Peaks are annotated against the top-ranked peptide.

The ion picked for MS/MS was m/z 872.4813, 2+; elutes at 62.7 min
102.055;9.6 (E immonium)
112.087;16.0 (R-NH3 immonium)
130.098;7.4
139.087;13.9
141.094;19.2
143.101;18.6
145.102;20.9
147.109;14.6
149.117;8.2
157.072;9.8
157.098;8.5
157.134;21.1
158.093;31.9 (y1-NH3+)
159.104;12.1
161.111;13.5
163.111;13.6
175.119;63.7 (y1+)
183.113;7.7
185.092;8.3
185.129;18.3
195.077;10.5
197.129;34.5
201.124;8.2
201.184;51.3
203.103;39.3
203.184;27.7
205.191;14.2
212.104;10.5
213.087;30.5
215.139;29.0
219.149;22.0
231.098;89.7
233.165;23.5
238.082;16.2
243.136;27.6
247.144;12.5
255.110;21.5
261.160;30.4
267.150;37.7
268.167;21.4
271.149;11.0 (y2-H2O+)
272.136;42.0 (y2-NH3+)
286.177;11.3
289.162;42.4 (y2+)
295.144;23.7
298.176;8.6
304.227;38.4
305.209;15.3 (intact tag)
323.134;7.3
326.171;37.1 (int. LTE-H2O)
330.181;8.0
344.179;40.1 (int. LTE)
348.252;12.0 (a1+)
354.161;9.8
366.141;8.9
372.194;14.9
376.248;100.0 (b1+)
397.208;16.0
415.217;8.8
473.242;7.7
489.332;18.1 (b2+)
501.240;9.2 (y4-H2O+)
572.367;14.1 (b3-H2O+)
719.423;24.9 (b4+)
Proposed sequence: (itraq8)-ALTELFFVTENR
Confidence in the match: 0.90
Other possibilities: n/a
Mods: an iTRAQ 8-plex tag on the N-terminus; Bond coverage: 5 of 11; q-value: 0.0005; Order taken from the database: T3-E4, L5-E10

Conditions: Organism(s): Rattus rattus. Conditions of this sample: material: INS-1E insulinoma cells; strain: INS-1E. Enzyme: trypsin. Setup: LTQ Orbitrap Velos, HCD.